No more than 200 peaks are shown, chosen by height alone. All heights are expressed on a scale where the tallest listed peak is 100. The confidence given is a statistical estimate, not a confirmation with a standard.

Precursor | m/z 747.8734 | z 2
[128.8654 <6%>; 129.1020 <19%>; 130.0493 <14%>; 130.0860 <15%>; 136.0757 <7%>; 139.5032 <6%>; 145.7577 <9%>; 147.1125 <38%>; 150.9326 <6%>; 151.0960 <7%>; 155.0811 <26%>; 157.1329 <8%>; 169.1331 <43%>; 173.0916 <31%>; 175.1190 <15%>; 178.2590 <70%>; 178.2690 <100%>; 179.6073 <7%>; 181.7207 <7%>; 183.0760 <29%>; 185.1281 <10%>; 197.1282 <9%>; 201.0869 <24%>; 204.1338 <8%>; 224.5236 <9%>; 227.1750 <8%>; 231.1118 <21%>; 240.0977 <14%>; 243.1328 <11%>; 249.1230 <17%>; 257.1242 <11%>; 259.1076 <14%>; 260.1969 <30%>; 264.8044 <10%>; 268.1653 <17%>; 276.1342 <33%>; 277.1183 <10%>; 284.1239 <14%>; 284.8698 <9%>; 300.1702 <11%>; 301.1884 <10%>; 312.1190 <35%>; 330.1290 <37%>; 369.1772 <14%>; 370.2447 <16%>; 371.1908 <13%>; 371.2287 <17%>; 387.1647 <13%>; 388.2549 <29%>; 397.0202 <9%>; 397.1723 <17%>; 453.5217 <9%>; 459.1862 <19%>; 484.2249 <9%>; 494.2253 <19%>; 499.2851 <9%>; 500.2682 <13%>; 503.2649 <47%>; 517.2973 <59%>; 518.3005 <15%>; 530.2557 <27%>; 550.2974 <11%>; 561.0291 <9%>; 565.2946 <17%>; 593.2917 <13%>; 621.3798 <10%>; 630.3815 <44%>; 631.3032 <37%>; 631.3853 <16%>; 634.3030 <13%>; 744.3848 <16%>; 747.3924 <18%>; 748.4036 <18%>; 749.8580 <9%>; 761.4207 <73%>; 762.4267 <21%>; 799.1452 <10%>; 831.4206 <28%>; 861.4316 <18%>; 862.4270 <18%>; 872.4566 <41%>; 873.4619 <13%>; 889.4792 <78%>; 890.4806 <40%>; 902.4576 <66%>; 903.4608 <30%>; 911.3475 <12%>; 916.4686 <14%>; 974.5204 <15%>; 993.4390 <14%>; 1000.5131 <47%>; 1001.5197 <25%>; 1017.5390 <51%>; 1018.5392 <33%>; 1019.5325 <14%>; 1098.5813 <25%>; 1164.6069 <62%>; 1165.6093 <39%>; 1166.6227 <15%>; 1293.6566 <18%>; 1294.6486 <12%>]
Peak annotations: y8 at 902.4576, y5 at 631.3032, y8+i at 903.4608, y7 at 831.4206, y4 at 530.2557, y10 at 1098.5813, b5 at 494.2253, a6 at 565.2946, b4 at 397.1723, y6 at 744.3848, y1 at 175.1190, a4 at 369.1772, b6 at 593.2917
Possible peptides:
- [-17.0265]-QGDLPVASLTPEER (prob. 0.90)
- EAEFQQMLEQLK picked at isotope +1 (prob. 0.05)
Molecular formula: C64H103N17O24
Backbone bonds with an ion: 8 of 13
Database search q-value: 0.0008
Neutral mass: 1493.732 Da
Order not fixed by the main ion series: Q1-L4, P11-E13
Probably co-isolated: EAEFQQMIEQLK, 2+, precursor 747.37. Ions: y1 at 147.1125, b2 at 201.0869, y2 at 260.1969, b3 at 330.1290, y3 at 388.2549, y4 at 517.2973, y5 at 630.3815, y6 at 761.4207, y7 at 889.4792, y8 at 1017.5390, y9 at 1164.6069, y10 at 1293.6566

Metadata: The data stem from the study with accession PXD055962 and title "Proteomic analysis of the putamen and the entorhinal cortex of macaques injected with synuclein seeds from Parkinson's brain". Experimental condition: organism: Papio (baboon). Protein digestion was performed with trypsin. Note that the data were acquired on Orbitrap Fusion Lumos with HCD fragmentation.